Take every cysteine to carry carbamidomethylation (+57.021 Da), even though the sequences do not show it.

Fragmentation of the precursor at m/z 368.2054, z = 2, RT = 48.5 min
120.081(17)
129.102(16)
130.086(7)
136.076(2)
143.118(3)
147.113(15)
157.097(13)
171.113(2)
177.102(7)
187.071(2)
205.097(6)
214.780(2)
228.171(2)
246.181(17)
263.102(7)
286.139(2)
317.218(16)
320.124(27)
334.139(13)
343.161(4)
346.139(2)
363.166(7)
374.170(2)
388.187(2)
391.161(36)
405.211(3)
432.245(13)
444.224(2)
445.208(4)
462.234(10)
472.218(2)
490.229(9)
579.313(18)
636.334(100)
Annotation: 147.113: y1 +K, 246.181: y2 +V, 317.218: y3 +A, 432.245: y4 +D, 579.313: y5 +F, 636.334: y6 +G, 157.097: b2 +VG, 490.229: b5 +FDA, 130.086: y1-NH3, 228.171: y2-H2O, 472.218: b5-H2O, 129.102: a2, 462.234: a5, 143.118: internal AV-CO, 171.113: internal AV, 177.102: internal GF-CO, 187.071: internal DA, 205.097: internal GF, 263.102: internal FD, 286.139: internal DAV, 320.124: internal GFD, 334.139: internal FDA, 391.161: internal GFDA, 120.081: imm(F)
Suggested sequence: VGFDAVK
Est. probability: 99%
PTMs: none; Calculated mass: 734.3963 Da; Precursor error: -0.1 ppm; Matched intensity: 92%; Observed mass: 734.396 Da

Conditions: Digested with trypsin. Acquisition instrument: Q Exactive HF.